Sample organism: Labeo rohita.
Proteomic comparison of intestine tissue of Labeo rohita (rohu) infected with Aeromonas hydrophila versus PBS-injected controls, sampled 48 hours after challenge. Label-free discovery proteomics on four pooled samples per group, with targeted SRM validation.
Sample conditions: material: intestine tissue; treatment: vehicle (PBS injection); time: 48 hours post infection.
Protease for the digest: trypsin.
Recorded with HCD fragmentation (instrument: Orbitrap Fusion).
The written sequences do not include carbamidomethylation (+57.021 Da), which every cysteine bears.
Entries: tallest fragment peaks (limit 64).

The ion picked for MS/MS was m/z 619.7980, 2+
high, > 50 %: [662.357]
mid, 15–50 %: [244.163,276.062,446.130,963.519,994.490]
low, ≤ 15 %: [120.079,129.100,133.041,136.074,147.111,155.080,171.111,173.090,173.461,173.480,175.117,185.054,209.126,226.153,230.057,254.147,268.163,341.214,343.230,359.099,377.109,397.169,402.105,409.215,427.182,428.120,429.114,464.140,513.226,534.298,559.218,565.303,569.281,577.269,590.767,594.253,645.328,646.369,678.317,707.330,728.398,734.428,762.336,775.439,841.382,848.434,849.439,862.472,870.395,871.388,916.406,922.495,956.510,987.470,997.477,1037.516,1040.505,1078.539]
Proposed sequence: CDTSIPGVYAR (firm)
Modified residues: only the fixed ones
Chemical formula: C52H83N15O18S
Share of listed intensity explained: 47%
Cleavages seen: 8 of 10
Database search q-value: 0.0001
Precursor neutral mass: 1237.581 Da
Stretches of unproven order: G7-V8, Y9-A10
Fragment annotation: 133.041 is a1 | 136.074 is imm Y | 155.080 is PG internal | 175.117 is y1 | 254.147 is PGV internal | 268.163 is IPG internal | 276.062 is b2 | 359.099 is b3-H2O | 377.109 is b3 | 409.215 is y3 | 446.130 is b4-H2O | 464.140 is b4 | 559.218 is b5-H2O | 565.303 is y5 | 645.328 is y6-NH3 | 662.357 is y6 | 775.439 is y7 | 862.472 is y8 | 963.519 is y9 | 1078.539 is y10